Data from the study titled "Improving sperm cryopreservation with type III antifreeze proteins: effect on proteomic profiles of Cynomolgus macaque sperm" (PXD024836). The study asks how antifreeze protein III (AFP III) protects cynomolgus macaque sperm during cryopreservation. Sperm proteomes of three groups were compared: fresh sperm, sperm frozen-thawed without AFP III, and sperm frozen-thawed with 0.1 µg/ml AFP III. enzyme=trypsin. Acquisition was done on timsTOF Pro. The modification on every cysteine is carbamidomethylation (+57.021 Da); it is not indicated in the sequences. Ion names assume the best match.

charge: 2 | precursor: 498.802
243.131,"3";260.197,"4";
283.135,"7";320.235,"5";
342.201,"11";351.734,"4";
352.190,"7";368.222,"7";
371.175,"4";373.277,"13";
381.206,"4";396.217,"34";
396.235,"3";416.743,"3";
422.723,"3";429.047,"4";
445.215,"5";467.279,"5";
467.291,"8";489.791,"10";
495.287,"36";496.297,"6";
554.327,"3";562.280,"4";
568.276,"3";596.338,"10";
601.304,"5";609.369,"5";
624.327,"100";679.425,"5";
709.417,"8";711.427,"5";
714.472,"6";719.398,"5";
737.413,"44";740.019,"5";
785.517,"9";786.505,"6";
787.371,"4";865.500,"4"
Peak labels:
- y2 +LK, 260.197
- y3 +L, 373.277
- y6 +LVE, 714.472
- y7 +A, 785.517
- b3 +QT[Dehydrated]A, 283.135
- b4 +L, 396.217
- b5 +V, 495.287
- b6 +E, 624.327
- b7 +L, 737.413
- b7-H2O, 719.398
- a5, 467.291
- a6, 596.338
- a7, 709.417
- parent-H2O++, 489.791
- int(EL), 243.131
- int(LVE), 342.201
Match: QT[Dehydrated]ALVELLK (confidence 75%)
Precursor neutral mass: 995.589 Da